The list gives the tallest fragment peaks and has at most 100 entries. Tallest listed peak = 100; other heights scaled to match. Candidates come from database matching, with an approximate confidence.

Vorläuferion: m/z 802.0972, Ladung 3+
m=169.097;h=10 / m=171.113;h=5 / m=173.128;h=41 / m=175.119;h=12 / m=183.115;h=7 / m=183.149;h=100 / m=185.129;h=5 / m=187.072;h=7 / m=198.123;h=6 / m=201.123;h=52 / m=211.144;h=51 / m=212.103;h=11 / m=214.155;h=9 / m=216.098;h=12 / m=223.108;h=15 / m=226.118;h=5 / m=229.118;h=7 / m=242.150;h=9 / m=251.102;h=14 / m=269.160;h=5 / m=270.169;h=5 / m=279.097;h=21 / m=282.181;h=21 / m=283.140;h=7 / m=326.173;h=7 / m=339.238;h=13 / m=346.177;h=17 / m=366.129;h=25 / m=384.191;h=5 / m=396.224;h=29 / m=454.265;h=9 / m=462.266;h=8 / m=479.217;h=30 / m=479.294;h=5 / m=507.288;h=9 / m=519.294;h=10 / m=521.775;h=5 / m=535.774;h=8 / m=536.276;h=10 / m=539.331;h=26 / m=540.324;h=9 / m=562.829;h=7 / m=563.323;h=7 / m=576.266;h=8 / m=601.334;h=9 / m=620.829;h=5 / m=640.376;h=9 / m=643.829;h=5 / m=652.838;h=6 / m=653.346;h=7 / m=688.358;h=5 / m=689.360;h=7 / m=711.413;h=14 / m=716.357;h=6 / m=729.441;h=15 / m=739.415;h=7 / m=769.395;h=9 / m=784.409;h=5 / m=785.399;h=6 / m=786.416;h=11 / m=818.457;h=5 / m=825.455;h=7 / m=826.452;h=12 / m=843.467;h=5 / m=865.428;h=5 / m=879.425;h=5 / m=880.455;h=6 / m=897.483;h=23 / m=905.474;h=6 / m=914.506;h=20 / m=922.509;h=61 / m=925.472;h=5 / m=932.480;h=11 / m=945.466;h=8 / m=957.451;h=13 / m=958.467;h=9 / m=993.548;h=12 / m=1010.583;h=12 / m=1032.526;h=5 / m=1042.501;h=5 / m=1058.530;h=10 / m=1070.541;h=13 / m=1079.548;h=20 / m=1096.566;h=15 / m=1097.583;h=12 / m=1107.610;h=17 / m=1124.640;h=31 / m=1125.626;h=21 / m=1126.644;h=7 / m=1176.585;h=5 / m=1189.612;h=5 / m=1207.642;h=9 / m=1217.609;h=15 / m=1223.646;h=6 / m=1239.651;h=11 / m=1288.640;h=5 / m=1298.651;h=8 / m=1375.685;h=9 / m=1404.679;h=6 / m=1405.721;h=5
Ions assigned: {"922.509": "y9", "539.331": "y5", "711.413": "y7", "1070.541": "b9", "957.451": "b8", "993.548": "y10", "175.119": "y1", "536.276": "b9++ 13C", "640.376": "y6", "1298.651": "b11", "535.774": "b9++", "825.455": "y8", "905.474": "y9-NH3", "185.129": "b2", "270.169": "y5++"}
Putative IDs:
* LAEDK(cam)DLDLVEIAPNATPPVAR	35%
* (cam)-LAEDKDLDLVEIAPNATPPVAR	20%
* LAEDKDLD(cam)LVEIAPNATPPVAR	10%

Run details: Organism(s): Cupriavidus metallidurans CH34. Sample details: medium: Tris-buffered mineral salt medium with sodium gluconate. Digestion: trypsin. Peptides were fragmented with HCD and the spectra were recorded on Orbitrap Exploris 480.